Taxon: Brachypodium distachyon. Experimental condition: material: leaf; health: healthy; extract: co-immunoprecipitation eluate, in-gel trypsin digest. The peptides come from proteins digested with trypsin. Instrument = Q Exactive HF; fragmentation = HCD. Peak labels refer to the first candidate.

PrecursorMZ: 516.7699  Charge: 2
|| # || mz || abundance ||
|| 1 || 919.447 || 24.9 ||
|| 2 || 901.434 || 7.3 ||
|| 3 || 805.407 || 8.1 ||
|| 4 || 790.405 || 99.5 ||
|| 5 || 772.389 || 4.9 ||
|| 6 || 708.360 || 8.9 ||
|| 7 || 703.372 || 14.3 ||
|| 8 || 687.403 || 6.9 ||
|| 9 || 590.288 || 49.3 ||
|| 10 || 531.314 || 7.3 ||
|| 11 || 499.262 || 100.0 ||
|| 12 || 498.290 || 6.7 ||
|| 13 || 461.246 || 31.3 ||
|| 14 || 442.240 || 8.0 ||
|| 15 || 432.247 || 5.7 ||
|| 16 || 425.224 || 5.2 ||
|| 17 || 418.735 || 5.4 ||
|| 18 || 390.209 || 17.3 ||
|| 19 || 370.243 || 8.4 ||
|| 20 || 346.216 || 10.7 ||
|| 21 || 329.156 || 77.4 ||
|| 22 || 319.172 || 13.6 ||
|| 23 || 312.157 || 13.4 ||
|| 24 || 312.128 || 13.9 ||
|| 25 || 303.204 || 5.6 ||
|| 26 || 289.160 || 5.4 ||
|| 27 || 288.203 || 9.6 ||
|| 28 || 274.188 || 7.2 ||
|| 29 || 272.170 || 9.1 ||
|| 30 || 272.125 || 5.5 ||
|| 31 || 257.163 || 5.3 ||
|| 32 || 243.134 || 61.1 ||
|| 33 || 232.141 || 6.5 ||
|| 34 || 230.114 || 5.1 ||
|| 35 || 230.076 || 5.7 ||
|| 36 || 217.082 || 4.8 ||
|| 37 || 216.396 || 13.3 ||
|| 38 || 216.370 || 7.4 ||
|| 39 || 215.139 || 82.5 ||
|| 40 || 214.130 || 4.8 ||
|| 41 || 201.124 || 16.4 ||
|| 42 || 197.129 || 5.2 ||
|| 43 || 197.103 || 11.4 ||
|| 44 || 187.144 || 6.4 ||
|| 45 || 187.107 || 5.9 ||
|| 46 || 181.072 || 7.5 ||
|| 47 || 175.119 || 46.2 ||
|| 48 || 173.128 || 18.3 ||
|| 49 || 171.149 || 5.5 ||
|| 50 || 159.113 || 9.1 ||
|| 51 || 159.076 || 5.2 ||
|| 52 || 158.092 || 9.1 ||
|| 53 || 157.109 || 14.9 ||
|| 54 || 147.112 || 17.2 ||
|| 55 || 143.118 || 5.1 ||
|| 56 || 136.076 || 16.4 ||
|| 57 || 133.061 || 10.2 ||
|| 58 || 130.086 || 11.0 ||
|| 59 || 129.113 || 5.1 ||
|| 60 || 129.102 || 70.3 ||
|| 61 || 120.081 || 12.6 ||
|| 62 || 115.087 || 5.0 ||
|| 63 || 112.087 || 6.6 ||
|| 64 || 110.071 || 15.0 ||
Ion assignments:
m/z 175.119: y_1
m/z 319.172: y_3
m/z 390.209: y_4
m/z 461.246: y_5
m/z 590.288: y_6
m/z 703.372: y_7
m/z 790.405: y_8
m/z 919.447: y_9
m/z 243.134: b_2
m/z 157.109: y_1-H2O
m/z 158.092: y_1-NH3
m/z 772.389: y_8-H2O
m/z 901.434: y_9-H2O
m/z 312.157: b_3-H2O
m/z 215.139: a_2
m/z 173.128: int SI-CO
m/z 201.124: int SI
m/z 217.082: int ES
m/z 272.125: int EAA
m/z 112.087: imm(R-NH3)
m/z 129.113: imm(R)
Putative peptide: IESIEAAGSR - secure, 99%
Modifications: none
Chemical formula: C42H73N13O17
Error: +0.5 ppm
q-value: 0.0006
Protein's organism: Brachypodium distachyon
Order not fixed by the main ion series: G8-S9